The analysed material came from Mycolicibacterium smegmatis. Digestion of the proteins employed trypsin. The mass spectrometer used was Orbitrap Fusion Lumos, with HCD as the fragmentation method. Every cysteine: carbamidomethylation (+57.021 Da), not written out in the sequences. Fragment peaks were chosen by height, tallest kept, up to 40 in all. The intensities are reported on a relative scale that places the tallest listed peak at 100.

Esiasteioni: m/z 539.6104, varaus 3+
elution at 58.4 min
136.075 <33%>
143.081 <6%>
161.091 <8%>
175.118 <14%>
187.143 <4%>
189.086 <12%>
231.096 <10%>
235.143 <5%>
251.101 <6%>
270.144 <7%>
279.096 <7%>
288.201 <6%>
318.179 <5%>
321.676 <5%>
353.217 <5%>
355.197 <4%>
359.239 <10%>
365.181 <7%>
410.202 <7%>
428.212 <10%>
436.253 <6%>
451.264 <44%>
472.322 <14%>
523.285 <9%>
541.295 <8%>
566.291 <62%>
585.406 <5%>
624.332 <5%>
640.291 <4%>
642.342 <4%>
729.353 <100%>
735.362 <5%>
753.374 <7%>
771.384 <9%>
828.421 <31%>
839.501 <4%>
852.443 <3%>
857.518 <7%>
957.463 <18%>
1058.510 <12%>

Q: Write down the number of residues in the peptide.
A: Residue count: 14.

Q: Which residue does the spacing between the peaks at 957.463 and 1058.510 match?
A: The peaks are 101.047 apart, matching threonine (T) with residue mass 101.048.

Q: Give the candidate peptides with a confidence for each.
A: STVGTITEVYDYLR
How sure: high, 99%
Other possibilities: none

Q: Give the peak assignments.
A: y5 at 729.353, y4 at 566.291, y3 at 451.264, imm. Y at 136.075, y6 at 828.421, y7 at 957.463, y1 at 175.118, b2 at 189.086, y8 at 1058.510, b5-H2O at 428.212, TE internal at 231.096, b8-H2O at 771.384, a2 at 161.091, b6-H2O at 541.295, y5++ at 365.181, b3-H2O at 270.144, YD internal at 279.096, YD-CO internal at 251.101, y2 at 288.201, b7-H2O at 642.342